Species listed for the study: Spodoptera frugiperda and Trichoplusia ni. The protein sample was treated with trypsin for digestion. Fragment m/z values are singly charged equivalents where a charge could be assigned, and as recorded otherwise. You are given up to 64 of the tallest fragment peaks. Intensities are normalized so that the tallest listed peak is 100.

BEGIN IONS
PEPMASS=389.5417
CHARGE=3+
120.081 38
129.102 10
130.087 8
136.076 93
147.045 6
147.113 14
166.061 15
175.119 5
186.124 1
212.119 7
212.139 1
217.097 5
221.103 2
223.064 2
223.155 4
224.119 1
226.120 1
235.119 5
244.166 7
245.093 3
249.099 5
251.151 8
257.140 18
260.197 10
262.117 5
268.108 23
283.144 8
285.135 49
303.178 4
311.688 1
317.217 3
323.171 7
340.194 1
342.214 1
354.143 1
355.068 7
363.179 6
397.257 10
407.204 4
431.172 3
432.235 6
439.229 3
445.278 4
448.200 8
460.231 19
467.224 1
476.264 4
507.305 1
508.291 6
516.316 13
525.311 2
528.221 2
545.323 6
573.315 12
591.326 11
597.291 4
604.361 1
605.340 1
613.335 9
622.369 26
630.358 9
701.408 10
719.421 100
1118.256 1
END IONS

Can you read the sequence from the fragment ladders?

Neutral precursor mass: 1165.603 Da, from m/z 389.5417 at charge 3+.

From a start of water plus a proton (19.018), the y ions read from the C-terminal end:
y1 147.113: +128.095 = K
y2 260.197: +113.084 = L/I
y3 397.257: +137.060 = H
y4 525.311: +128.054 = Q
y5 622.369: +97.058 = P
y6 719.421: +97.052 = P
From the last y ion up to MH+: 447.19 = a gap, left open

Together the steps give <gap 447.19>PPQHLK, with each open stretch written as its mass. Each L may be isoleucine.

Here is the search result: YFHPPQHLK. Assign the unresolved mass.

447.19: YFH, 447.191 by calculation
Calculated mass 1165.603 Da; observed 1165.603 Da.

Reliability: secure
Matched peaks:
y6: 719.421
imm(Y): 136.076
internal-FH: 285.135
imm(F): 120.081
y5: 622.369
internal-HPPQ: 460.231
internal-FH-CO: 257.140
y1: 147.113
internal-PPQHL: 573.315
y1-H2O: 129.102
y2: 260.197
y3: 397.257
a2: 283.144
internal-HL: 251.151
y1-NH3: 130.087
b3: 448.200
internal-PPQ: 323.171
y4-NH3: 508.291
internal-PQH: 363.179
internal-HP: 235.119
internal-PQHL: 476.264
internal-HL-CO: 223.155
y5-NH3^2+: 303.178
y4: 525.311
y5^2+: 311.688
y4-H2O: 507.305
internal-PQ: 226.120
y5-NH3: 605.340